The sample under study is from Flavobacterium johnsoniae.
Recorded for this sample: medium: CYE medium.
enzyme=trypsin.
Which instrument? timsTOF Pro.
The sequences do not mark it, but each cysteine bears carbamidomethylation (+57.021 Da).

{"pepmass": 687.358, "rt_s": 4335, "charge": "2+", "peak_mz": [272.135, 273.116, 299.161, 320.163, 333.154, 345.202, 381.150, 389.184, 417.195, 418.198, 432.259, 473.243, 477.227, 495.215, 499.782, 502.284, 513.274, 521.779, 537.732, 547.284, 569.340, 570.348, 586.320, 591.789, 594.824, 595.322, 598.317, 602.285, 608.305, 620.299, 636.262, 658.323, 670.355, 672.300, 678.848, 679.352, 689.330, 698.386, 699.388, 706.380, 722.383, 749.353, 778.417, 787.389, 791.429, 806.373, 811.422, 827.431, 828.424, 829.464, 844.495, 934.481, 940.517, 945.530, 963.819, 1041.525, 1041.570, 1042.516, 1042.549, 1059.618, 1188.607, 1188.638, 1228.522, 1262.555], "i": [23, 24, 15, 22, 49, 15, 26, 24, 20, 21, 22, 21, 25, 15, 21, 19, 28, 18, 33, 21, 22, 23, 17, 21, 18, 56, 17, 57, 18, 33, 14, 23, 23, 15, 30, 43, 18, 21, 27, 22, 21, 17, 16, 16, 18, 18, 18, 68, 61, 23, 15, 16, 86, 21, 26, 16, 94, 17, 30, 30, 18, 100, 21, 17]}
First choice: NAFTIEEFFKK
Confidence in the match: firm, 99%
Could also be: none
Modifications: none | Elemental formula: C66H96N14O18 | Theoretical neutral mass: 1372.7027 Da | Matched intensity: 34% | Bonds covered: 6 of 10 | Measured neutral mass: 1372.701 Da | Order not shown by the fragments: N1-A2, F8-K11
Assignments:
320.163	int AFT
333.154	b3
547.284	b5
569.340	y4
594.824	y9^2+
658.323	b6-H2O
678.848	precursor-NH3^2+
679.352	precursor-NH3^2+ M+1
698.386	y5
827.431	y6
940.517	y7
1041.570	y8
1188.638	y9